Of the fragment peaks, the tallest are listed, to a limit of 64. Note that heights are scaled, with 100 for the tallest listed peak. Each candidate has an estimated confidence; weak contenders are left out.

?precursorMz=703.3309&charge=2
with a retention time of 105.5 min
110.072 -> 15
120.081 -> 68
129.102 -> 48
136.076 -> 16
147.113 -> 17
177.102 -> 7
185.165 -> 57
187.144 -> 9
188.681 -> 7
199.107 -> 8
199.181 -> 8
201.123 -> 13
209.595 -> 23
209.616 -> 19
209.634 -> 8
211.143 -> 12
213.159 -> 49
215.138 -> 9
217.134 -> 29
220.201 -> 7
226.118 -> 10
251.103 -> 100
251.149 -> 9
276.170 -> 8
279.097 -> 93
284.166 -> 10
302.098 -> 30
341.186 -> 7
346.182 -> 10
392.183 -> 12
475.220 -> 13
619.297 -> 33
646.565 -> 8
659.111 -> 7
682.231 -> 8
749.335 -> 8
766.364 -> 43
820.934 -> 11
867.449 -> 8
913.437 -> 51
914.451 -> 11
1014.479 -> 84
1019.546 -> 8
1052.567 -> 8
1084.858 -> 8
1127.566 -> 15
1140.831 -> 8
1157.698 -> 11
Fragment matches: y3 = 346.182, y5 = 619.297, y6 = 766.364, y7 = 913.437, y8 = 1014.479, y9 = 1127.566, b2 = 279.097, b3 = 392.183, y6-NH3 = 749.335, b4-H2O = 475.220, a2 = 251.103, int. LT-CO = 187.144, int. LT = 215.138, immonium F = 120.081, immonium Y = 136.076
Sequence: DYLTFFC(cam)LGNR 99%
Error: -1.7 ppm
Backbone bonds with an ion: 6 of 10
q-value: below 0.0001
Precursor neutral mass: 1404.647 Da
Order not fixed by the main ion series: D1-Y2, C7-L8, G9-R11

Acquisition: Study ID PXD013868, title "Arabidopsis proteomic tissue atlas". Organism of origin: Arabidopsis thaliana. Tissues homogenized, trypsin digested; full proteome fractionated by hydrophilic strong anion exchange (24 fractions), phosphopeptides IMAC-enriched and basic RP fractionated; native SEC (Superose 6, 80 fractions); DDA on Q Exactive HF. The protease here was trypsin. Instrument = Q Exactive HF; fragmentation = HCD.